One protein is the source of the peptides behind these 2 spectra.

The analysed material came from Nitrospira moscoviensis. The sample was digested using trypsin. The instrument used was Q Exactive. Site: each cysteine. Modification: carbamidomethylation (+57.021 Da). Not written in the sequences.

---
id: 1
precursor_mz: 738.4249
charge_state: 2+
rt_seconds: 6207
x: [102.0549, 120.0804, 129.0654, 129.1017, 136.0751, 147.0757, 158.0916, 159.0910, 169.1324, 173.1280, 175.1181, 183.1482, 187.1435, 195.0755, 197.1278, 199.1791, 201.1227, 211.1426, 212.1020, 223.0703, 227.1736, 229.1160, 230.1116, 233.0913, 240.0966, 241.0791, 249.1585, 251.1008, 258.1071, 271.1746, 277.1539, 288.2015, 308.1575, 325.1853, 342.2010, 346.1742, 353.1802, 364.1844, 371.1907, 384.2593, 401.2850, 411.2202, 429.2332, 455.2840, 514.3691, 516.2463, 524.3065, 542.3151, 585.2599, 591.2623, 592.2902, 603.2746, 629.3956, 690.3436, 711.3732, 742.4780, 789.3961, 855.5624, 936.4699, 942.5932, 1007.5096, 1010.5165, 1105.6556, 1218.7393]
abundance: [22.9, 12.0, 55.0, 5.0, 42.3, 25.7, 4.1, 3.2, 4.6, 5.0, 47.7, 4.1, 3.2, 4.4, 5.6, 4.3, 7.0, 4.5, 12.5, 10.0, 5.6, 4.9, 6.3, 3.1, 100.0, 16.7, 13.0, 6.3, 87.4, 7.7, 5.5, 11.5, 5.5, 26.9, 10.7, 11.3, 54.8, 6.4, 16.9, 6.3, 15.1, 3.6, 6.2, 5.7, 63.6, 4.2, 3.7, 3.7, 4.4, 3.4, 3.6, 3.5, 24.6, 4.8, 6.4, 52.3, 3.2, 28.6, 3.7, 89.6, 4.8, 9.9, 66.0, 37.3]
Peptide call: EQLYSILDILIR (prob. 99%)
Annotated peaks: 175.1181 y1+ | 288.2015 y2+ | 401.2850 y3+ | 514.3691 y4+ | 629.3956 y5+ | 742.4780 y6+ | 855.5624 y7+ | 942.5932 y8+ | 1105.6556 y9+ | 1218.7393 y10+ | 258.1071 b2+ | 371.1907 b3+ | 158.0916 y1-NH3+ | 271.1746 y2-NH3+ | 384.2593 y3-NH3+ | 240.0966 b2-H2O+ | 241.0791 b2-NH3+ | 353.1802 b3-H2O+ | 516.2463 b4-H2O+ | 603.2746 b5-H2O+ | 102.0549 a1+ | 230.1116 a2+ | 173.1280 internal-SI-CO | 199.1791 internal-IL-CO | 201.1227 internal-SI | 227.1736 internal-IL | 229.1160 internal-LD | 233.0913 internal-YS-H2O | 249.1585 internal-LY-CO | 251.1008 internal-YS | 277.1539 internal-LY | 342.2010 internal-ILD | 346.1742 internal-LYS-H2O | 364.1844 internal-LYS | 429.2332 internal-SILD | 455.2840 internal-ILDI | 136.0751 Imm-Y

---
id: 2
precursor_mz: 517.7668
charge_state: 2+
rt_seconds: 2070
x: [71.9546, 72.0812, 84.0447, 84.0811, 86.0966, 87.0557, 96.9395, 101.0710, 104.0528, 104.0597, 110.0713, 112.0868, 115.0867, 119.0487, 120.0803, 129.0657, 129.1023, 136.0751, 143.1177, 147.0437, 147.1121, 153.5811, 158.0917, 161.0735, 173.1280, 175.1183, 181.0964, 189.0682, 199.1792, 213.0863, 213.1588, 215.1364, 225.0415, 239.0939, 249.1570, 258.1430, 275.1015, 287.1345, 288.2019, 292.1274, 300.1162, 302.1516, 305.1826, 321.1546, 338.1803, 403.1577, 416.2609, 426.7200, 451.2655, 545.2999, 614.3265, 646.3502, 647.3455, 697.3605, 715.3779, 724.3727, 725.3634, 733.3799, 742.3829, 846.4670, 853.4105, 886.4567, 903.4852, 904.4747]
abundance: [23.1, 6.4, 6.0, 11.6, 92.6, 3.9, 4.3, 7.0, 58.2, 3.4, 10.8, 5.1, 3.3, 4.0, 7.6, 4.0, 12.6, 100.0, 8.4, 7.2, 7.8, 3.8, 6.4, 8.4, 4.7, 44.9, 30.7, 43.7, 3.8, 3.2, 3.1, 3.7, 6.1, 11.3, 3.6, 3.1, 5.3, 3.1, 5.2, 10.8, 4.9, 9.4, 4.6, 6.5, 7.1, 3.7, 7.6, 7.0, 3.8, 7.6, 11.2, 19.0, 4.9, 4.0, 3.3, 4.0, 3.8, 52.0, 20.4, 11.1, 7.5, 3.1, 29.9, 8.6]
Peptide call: MGLSTEQIR (prob. 99%)
Annotated peaks: 175.1183 y1+ | 288.2019 y2+ | 416.2609 y3+ | 545.2999 y4+ | 646.3502 y5+ | 733.3799 y6+ | 846.4670 y7+ | 903.4852 y8+ | 189.0682 b2+ | 302.1516 b3+ | 158.0917 y1-NH3+ | 886.4567 y8-NH3+ | 161.0735 a2+ | 258.1430 internal-GLS | 84.0447 Imm-E-H2O | 86.0966 Imm-L/I | 101.0710 Imm-Q | 104.0528 Imm-M | 112.0868 Imm-R-NH3

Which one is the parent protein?
Negative regulator of genetic competence ClpC/MecB (clpC, A0A0K2GD33).

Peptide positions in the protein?
MGLSTEQIR (52-60), EQLYSILDILIR (713-724).

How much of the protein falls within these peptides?
The peptides include 21 of the 808 residues of the protein (3%).